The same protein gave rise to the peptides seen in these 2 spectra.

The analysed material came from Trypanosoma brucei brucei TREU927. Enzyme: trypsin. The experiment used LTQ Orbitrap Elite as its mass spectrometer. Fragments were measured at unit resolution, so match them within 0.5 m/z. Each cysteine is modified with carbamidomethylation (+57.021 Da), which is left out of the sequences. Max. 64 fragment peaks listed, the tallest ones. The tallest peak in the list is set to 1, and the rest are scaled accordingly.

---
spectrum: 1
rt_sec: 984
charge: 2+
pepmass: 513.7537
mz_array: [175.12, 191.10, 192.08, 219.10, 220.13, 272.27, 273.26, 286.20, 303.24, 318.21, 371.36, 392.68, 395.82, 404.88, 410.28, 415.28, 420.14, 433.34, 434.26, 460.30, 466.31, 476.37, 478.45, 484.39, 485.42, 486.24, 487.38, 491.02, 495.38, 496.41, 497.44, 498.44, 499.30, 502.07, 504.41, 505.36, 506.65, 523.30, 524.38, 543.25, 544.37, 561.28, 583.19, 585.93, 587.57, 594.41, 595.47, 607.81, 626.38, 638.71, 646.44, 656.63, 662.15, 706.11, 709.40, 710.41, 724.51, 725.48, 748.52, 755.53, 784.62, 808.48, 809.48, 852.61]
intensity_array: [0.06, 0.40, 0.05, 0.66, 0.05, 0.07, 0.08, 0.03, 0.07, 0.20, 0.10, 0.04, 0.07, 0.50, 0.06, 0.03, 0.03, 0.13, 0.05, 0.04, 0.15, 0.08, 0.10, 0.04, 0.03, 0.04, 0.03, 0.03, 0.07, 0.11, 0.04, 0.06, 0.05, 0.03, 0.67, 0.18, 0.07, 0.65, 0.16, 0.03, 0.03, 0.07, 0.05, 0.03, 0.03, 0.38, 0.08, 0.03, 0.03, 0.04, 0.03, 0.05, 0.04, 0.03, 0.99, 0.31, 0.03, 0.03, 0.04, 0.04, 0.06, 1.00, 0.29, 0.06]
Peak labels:
808.48,y7
709.40,y6
504.41,b5
219.10,b2
523.30,y4
404.88,y7²⁺
191.10,a2
594.41,y5
710.41,y6 iso1
809.48,y7 iso1
318.21,b3
505.36,b5 iso1
524.38,y4 iso1
466.31,y3
433.34,b4
478.45,y8²⁺
595.47,y5 iso1
561.28,b6
303.24,y2
175.12,y1
486.24,b5-H2O
543.25,b6-H2O
286.20,y2-NH3
415.28,b4-H2O
724.51,b7
First choice: AFVDAGYQR
Conf.: 0.99

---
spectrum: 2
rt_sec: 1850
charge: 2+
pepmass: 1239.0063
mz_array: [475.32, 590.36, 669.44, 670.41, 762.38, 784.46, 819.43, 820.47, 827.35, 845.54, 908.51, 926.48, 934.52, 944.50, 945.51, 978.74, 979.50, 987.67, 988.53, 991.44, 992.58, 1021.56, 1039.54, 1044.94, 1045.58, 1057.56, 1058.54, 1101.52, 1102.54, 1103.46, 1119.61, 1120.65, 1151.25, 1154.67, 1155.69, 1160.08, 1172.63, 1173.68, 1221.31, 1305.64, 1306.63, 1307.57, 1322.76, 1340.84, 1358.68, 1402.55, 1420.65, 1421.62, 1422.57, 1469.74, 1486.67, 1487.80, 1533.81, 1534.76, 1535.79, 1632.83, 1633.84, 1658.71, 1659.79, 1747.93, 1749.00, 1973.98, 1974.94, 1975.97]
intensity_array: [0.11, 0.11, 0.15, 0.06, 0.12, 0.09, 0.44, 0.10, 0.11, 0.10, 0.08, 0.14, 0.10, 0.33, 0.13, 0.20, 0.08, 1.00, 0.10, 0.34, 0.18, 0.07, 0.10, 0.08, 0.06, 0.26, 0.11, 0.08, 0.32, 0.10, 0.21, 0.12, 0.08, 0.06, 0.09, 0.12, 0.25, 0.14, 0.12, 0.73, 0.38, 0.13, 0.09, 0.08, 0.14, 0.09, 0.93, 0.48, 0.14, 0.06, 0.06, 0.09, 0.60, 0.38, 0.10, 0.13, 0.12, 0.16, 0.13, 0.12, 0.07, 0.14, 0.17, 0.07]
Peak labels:
987.67,y20²⁺
1420.65,y15
1305.64,y14
1533.81,y16
1421.62,y15 iso1
819.43,y9
1534.76,y16 iso1
1306.63,y14 iso1
991.44,y11
944.50,b9
1102.54,y12-NH3
1057.56,b10
1172.63,b11
1119.61,y12
978.74,y20-H2O²⁺
992.58,y11 iso1
1974.94,y20 iso1
1658.71,b16
1973.98,y20
1358.68,b13
926.48,b9-H2O
1173.68,b11 iso1
945.51,b9 iso1
1659.79,b16 iso1
1632.83,y17
762.38,y8
1120.65,y12 iso1
1160.08,y23²⁺
1747.93,y18
1633.84,y17 iso1
1058.54,b10 iso1
475.32,y5
827.35,b8-H2O
590.36,y6
1103.46,y12-NH3 iso1
1039.54,b10-H2O
934.52,y10
820.47,y9 iso1
845.54,b8
1402.55,y15-H2O
1044.94,y21²⁺
1151.25,y23-H2O²⁺
1101.52,y12-H2O
1749.00,y18 iso1
1154.67,b11-H2O
1469.74,b14-NH3
1486.67,b14
First choice: ASTEDPEDVIDGEQGDGGDDGEAAK
Conf.: 0.99

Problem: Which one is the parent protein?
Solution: Methyltransferase (Tb11.02.2710, Q385R2).

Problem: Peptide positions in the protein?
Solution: ASTEDPEDVIDGEQGDGGDDGEAAK (423-447), AFVDAGYQR (781-789).

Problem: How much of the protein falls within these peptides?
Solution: The sequence coverage is 34 of 1041 residues, equal to 3%.